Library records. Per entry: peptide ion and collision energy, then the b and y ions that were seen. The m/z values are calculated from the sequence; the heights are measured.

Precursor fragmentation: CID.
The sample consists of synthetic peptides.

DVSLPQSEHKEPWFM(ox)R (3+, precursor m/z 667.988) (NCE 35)
```
> 215.1026 / 35 b2
> 235.1150 / 1 y3^2
> 302.1347 / 35 b3
> 322.1544 / 3 y2
> 328.1547 / 1 y4^2
> 376.6811 / 17 y5^2
> 415.2187 / 13 b4
> 441.2024 / 2 y6^2
> 469.2228 / 7 y3
> 497.2354 / 3 b9^2
> 505.2498 / 10 y7^2
> 512.2715 / 5 b5
> 561.2829 / 9 b10^2
> 573.7793 / 23 y8^2
> 625.8042 / 80 b11^2
> 638.3006 / 11 y9^2
> 640.3301 / 15 b6
> 655.3021 / 6 y4
> 674.3306 / 1 b12^2
> 681.8166 / 16 y10^2
> 727.3621 / 2 b7
> 745.8459 / 8 y11^2
> 752.3549 / 71 y5
> 767.3702 / 3 b13^2
> 794.3723 / 999 y12^2
> 840.9045 / 4 b14^2
> 850.9143 / 115 y13^2
> 856.4047 / 4 b8
> 881.3975 / 17 y6
> 894.4303 / 863 y14^2
> 914.4222 / 3 b15^2
> 943.9645 / 3 y15^2
> 993.4636 / 5 b9
> 1009.4924 / 4 y7
> 1121.5586 / 4 b10
> 1146.5513 / 4 y8
> 1250.6012 / 4 b11
> 1275.5939 / 1 y9
> 1362.6260 / 1 y10
```

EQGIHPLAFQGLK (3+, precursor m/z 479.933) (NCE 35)
```
> 147.1128 / 5 y1
> 159.1128 / 1 y3^2
> 223.1421 / 23 y4^2
> 258.1085 / 9 b2
> 260.1969 / 5 y2
> 283.1401 / 1 b5^2
> 296.6763 / 80 y5^2
> 315.1299 / 3 b3
> 317.2183 / 34 y3
> 331.6665 / 4 b6^2
> 332.1949 / 19 y6^2
> 388.2085 / 5 b7^2
> 388.7369 / 5 y7^2
> 423.7271 / 6 b8^2
> 428.2140 / 12 b4
> 437.2633 / 65 y8^2
> 445.2769 / 54 y4
> 505.7927 / 659 y9^2
> 561.2905 / 4 b10^2
> 562.3348 / 31 y10^2
> 565.2729 / 7 b5
> 589.8013 / 6 b11^2
> 590.8455 / 999 y11^2
> 592.3453 / 110 y5
> 646.3433 / 26 b12^2
> 654.8748 / 5 y12^2
> 662.3256 / 30 b6
> 663.3824 / 66 y6
> 775.4097 / 2 b7
> 776.4665 / 5 y7
> 846.4468 / 2 b8
> 873.5193 / 10 y8
> 1121.5739 / 1 b10
> 1178.5953 / 1 b11
> 1308.7423 / 1 y12
```

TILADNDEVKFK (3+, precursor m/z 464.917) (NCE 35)
```
> 147.1128 / 1 y1
> 215.1390 / 84 b2
> 261.1759 / 1 y4^2
> 294.1812 / 1 y2
> 325.6972 / 1 y5^2
> 328.2231 / 11 b3
> 383.2107 / 1 y6^2
> 399.2602 / 3 b4
> 422.2762 / 2 y3
> 440.2322 / 9 y7^2
> 497.7456 / 21 y8^2
> 514.2871 / 1 b5
> 521.3446 / 1 y4
> 533.2642 / 68 y9^2
> 550.2852 / 1 b10^2
> 589.8062 / 999 y10^2
> 623.8193 / 1 b11^2
> 628.3301 / 1 b6
> 646.3483 / 9 y11^2
> 650.3872 / 1 y5
> 743.3570 / 1 b7
> 765.4141 / 1 y6
> 872.3996 / 1 b8
> 879.4570 / 1 y7
> 971.4680 / 1 b9
> 994.4840 / 1 y8
> 1065.5211 / 1 y9
```

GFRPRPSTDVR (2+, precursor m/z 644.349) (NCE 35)
```
> 205.0972 / 2 b2
> 274.1874 / 914 y2
> 307.6797 / 3 b5^2
> 361.1983 / 86 b3
> 389.2143 / 16 y3
> 490.2620 / 5 y4
> 507.7594 / 138 b9^2
> 542.3045 / 32 y9^2
> 557.2936 / 118 b10^2
> 577.2940 / 54 y5
> 614.3521 / 593 b5
> 615.8387 / 40 y10^2
> 674.3468 / 82 y6
> 711.4049 / 14 b6
> 798.4370 / 4 b7
> 830.4479 / 5 y7
> 899.4846 / 11 b8
> 927.5007 / 95 y8
> 1014.5115 / 999 b9
> 1113.5800 / 51 b10
```

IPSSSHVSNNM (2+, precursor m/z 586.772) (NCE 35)
```
> 211.1441 / 40 b2
> 264.1013 / 88 y2
> 298.1761 / 21 b3
> 305.1532 / 2 b6^2
> 351.1554 / 4 y6^2
> 354.6874 / 5 b7^2
> 378.1442 / 37 y3
> 385.2082 / 8 b4
> 398.2034 / 25 b8^2
> 438.1874 / 26 y8^2
> 455.2249 / 180 b9^2
> 465.1762 / 159 y4
> 472.2402 / 49 b5
> 481.7035 / 29 y9^2
> 530.2299 / 999 y10^2
> 564.2446 / 285 y5
> 609.2991 / 83 b6
> 701.3035 / 37 y6
> 708.3675 / 334 b7
> 788.3356 / 28 y7
> 795.3995 / 91 b8
> 875.3676 / 38 y8
> 909.4424 / 100 b9
> 962.3996 / 155 y9
> 1023.4854 / 37 b10
> 1059.4524 / 69 y10
```

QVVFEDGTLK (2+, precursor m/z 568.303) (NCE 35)
```
> 260.1969 / 52 y2
> 267.1501 / 2 y5^2
> 327.2027 / 5 b3
> 361.2445 / 46 y3
> 405.2056 / 302 y7^2
> 418.2660 / 227 y4
> 454.7398 / 999 y8^2
> 474.2711 / 7 b4
> 504.2740 / 35 y9^2
> 533.2930 / 176 y5
> 603.3137 / 11 b5
> 662.3356 / 258 y6
> 718.3406 / 30 b6
> 775.3621 / 13 b7
> 809.4039 / 549 y7
> 876.4098 / 9 b8
> 908.4724 / 277 y8
> 989.4938 / 36 b9
> 1007.5408 / 5 y9
```

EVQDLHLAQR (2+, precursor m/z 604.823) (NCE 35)
```
> 175.1190 / 62 y1
> 229.1183 / 36 b2
> 303.1775 / 112 y2
> 312.6824 / 39 y5^2
> 357.1768 / 92 b3
> 369.2245 / 118 y6^2
> 374.2146 / 606 y3
> 418.2191 / 41 b7^2
> 426.7379 / 70 y7^2
> 453.7376 / 32 b8^2
> 472.2038 / 152 b4
> 487.2987 / 631 y4
> 490.7672 / 502 y8^2
> 517.7669 / 34 b9^2
> 540.3015 / 486 y9^2
> 585.2878 / 135 b5
> 624.3576 / 999 y5
> 722.3468 / 182 b6
> 737.4417 / 380 y6
> 835.4308 / 248 b7
> 852.4686 / 366 y7
> 906.4680 / 108 b8
> 980.5272 / 134 y8
> 1034.5265 / 126 b9
> 1079.5956 / 1 y9
```

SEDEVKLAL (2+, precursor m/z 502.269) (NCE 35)
```
> 203.1390 / 132 y2
> 217.0819 / 396 b2
> 272.1969 / 6 y5^2
> 316.2231 / 51 y3
> 332.1089 / 147 b3
> 394.2316 / 31 y7^2
> 401.2031 / 35 b7^2
> 436.7216 / 383 b8^2
> 444.3181 / 437 y4
> 458.7529 / 45 y8^2
> 461.1514 / 161 b4
> 543.3865 / 292 y5
> 560.2198 / 205 b5
> 672.4291 / 162 y6
> 688.3148 / 69 b6
> 787.4560 / 999 y7
> 801.3989 / 266 b7
> 872.4360 / 496 b8
> 916.4986 / 2 y8
```

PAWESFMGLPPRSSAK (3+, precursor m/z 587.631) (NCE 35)
```
> 169.0972 / 18 b2
> 218.1499 / 8 y2
> 305.1819 / 5 y3
> 323.1876 / 3 y6^2
> 355.1765 / 41 b3
> 371.7140 / 91 y7^2
> 392.2140 / 17 y4
> 428.2560 / 23 y8^2
> 456.7667 / 58 y9^2
> 484.2191 / 150 b4
> 522.2869 / 60 y10^2
> 548.3151 / 28 y5
> 571.2511 / 56 b5
> 595.8212 / 31 y11^2
> 639.3372 / 209 y12^2
> 645.3679 / 89 y6
> 685.3397 / 17 b12^2
> 703.8585 / 216 y13^2
> 718.3195 / 25 b6
> 742.4206 / 272 y7
> 796.8981 / 999 y14^2
> 807.8903 / 33 b15^2
> 832.4167 / 275 y15^2
> 849.3600 / 16 b7
> 855.5047 / 8 y8
> 906.3815 / 56 b8
> 912.5261 / 28 y9
> 1019.4655 / 24 b9
> 1043.5667 / 11 y10
> 1213.5710 / 1 b11
> 1277.6671 / 2 y12
```

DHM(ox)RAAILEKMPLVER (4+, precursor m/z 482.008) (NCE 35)
```
> 152.5844 / 2 y2^2
> 175.1190 / 109 y1
> 186.0814 / 11 b4^3
> 200.5679 / 13 b3^2
> 202.1186 / 20 y3^2
> 233.4395 / 12 b6^3
> 253.0931 / 98 b2
> 271.1342 / 9 b7^3
> 278.6185 / 17 b4^2
> 304.1616 / 71 y2
> 307.1870 / 999 y5^2
> 314.1370 / 73 b5^2
> 334.5198 / 21 y8^3
> 349.6556 / 159 b6^2
> 372.7073 / 256 y6^2
> 394.5414 / 92 b10^3
> 400.1285 / 48 b3
> 403.2299 / 340 y3
> 406.1976 / 159 b7^2
> 409.9092 / 31 y10^3
> 436.7548 / 46 y7^2
> 438.2215 / 382 b11^3
> 457.2672 / 138 y12^3
> 462.7396 / 229 b8^2
> 470.5724 / 391 b12^3
> 501.2761 / 86 y8^2
> 508.2672 / 60 b13^3
> 509.3010 / 105 y13^3
> 516.3140 / 248 y4
> 527.2609 / 292 b9^2
> 541.2899 / 65 b14^3
> 556.2296 / 70 b4
> 557.8181 / 133 y9^2
> 558.3127 / 474 y14^3
> 584.3041 / 90 b15^3
> 591.3084 / 369 b10^2
> 603.9990 / 53 y15^3
> 613.3668 / 973 y5
> 614.3601 / 549 y10^2
> 627.2668 / 46 b5
> 649.8787 / 94 y11^2
> 656.8287 / 351 b11^2
> 685.3972 / 31 y12^2
> 698.3039 / 61 b6
> 705.3550 / 24 b12^2
> 744.4073 / 86 y6
> 763.4478 / 25 y13^2
> 811.3879 / 72 b7
> 811.4313 / 72 b14^2
> 836.9655 / 3 y14^2
> 872.5023 / 8 y7
> 905.4949 / 1 y15^2
> 924.4720 / 51 b8
> 1001.5448 / 3 y8
> 1053.5146 / 55 b9
> 1114.6289 / 1 y9
> 1181.6095 / 2 b10
```